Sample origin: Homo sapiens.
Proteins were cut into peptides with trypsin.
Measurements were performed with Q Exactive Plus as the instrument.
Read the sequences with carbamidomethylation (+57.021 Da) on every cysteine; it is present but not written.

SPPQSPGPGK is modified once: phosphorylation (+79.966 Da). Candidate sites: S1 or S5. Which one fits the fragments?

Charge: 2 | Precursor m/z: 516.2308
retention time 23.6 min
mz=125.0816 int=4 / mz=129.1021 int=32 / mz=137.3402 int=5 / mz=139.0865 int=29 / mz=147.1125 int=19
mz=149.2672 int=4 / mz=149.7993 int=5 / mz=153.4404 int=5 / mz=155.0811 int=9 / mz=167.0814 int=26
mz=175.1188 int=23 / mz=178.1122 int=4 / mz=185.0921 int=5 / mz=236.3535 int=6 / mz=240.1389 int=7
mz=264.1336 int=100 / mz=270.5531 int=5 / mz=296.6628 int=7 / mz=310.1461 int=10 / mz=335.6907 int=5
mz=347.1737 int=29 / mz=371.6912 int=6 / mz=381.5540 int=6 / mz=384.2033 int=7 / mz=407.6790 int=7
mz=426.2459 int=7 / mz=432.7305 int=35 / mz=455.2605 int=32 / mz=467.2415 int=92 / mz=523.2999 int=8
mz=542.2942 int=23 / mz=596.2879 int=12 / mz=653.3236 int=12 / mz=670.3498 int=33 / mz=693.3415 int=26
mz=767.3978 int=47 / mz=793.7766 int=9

So it is S1: S(ph)PPQSPGPGK. The modification must be on S1, not on S5, to fit y9(2+) at 432.7305, y7 at 670.3498 and y8 at 767.3978.

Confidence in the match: 99%
Peaks accounted for: 264.1336 b3-H3PO4, 467.2415 precursor-H3PO4(2+), 767.3978 y8, 432.7305 y9(2+), 670.3498 y7, 129.1021 y1-H2O, 455.2605 y5, 167.0814 b2-H3PO4, 542.2942 y6, 147.1125 y1, 653.3236 y7-NH3, 155.0811 int. PG, 384.2033 y8(2+), 185.0921 int. SP